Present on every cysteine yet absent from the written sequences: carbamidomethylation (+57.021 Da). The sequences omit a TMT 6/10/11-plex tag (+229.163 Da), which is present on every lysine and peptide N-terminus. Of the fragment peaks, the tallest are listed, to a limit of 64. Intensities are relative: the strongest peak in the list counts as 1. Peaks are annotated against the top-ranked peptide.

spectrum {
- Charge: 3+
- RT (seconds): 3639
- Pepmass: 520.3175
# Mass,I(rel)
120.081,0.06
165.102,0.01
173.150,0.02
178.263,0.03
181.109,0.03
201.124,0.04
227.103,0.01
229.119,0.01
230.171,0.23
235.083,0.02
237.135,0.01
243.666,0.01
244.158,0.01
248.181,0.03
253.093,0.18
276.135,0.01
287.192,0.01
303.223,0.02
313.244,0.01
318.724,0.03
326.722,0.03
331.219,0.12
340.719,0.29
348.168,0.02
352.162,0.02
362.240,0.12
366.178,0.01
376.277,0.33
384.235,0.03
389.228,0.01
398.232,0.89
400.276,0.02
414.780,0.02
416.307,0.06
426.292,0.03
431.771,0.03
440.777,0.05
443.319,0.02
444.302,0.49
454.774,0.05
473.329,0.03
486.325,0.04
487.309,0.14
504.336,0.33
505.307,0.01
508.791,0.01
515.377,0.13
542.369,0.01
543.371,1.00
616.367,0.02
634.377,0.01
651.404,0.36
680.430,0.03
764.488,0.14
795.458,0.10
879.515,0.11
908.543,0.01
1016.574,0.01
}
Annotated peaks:
y1 376.277
y2 504.336
y3 651.404
y4 764.488
y5 879.515
y6 1016.574
y6^2+ 508.791
b1 331.219
b2 444.302
b3 543.371
b4 680.430
b4^2+ 340.719
b5 795.458
b5^2+ 398.232
b6 908.543
b6^2+ 454.774
y2-H2O 486.325
y2-NH3 487.309
y2-NH3^2+ 244.158
y3-NH3 634.377
b2-H2O 426.292
b5-H2O^2+ 389.228
a1 303.223
a2 416.307
a3 515.377
internal-DL-CO 201.124
internal-DL 229.119
internal-VH 237.135
internal-HD 253.093
internal-FQ 276.135
internal-VHD 352.162
internal-HDL 366.178
immonium F 120.081
tag ion 230.171
Peptide matches:
  TLVHDLFQK, 0.99
Formula: C67[13C]8H121N15[15N]2O18; Monoisotopic mass: 1557.9285 Da; Error: +1.4 ppm; Matched intensity: 90%; Bond coverage: 8 of 8; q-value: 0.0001; Protein: Structural maintenance of chromosomes protein (Smc4, A0A8C2MZE3); Species: Cricetulus griseus; Neutral mass: 1557.931 Da; Order taken from the database: none

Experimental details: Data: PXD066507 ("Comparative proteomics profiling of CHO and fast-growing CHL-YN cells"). The sample was taken from Cricetulus griseus. Sample details: tmt channels: CHO-K1-IgG cells, CHL-YN-IgG cells, lung tissue (triplicates); fraction: 24. The digestion used trypsin. Spectra were recorded on Orbitrap Fusion Lumos using HCD fragmentation.